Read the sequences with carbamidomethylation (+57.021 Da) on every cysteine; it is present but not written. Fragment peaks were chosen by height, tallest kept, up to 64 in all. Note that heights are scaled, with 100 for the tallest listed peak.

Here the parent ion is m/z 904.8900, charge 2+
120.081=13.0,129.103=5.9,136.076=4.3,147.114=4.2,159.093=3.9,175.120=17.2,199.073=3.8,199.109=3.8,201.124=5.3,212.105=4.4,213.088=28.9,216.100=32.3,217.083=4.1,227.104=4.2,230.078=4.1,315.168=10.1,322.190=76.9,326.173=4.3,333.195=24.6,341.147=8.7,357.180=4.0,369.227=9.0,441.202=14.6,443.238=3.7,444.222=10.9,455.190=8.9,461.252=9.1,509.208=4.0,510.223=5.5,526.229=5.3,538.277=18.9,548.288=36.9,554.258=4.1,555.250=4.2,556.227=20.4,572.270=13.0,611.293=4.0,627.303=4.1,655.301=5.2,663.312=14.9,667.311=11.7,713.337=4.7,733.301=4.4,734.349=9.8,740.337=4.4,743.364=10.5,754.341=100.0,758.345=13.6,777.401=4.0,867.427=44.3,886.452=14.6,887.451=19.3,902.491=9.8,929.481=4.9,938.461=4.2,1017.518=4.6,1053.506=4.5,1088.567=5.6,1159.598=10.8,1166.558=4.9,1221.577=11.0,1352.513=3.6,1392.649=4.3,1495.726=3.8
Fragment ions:
175.120: y1 +R
322.190: y2 +F
667.311: y5 +ETD
754.341: y6 +S
867.427: y7 +I
938.461: y8 +A
1166.558: y10 +NN
1392.649: y12 +PE
341.147: internal-PEN
455.190: internal-PENN
526.229: internal-PENNA
120.081: imm(F)
Match: (ac)-DVCPENNAISETDFR (90%)
Precursor error: -1.6 ppm
Residues whose order the peaks leave open: D1-C3, P4-E5, E11-D13

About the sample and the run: Organism: Homo sapiens. Fragmented by HCD.